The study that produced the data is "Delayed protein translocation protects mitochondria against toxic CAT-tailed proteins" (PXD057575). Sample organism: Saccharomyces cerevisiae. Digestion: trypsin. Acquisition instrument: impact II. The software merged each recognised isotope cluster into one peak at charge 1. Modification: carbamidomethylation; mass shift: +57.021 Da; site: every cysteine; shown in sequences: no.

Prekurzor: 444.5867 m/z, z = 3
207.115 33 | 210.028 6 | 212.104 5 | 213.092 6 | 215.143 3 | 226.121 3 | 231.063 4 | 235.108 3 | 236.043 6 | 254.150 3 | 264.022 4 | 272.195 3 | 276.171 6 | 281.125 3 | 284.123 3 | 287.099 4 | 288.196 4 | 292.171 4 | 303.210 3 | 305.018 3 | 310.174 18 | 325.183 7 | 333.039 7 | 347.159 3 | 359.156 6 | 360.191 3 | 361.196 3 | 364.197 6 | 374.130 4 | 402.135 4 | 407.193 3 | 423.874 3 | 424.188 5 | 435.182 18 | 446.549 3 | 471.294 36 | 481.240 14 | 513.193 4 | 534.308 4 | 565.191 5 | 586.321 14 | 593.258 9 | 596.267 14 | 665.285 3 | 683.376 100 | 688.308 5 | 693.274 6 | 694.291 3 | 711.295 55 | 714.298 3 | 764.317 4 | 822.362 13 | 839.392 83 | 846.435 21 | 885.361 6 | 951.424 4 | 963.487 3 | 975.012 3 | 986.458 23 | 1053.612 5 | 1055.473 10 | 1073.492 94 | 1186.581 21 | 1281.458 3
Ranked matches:
- ALVTAAGTCAIKR	weak
Assignments:
303.210 → y2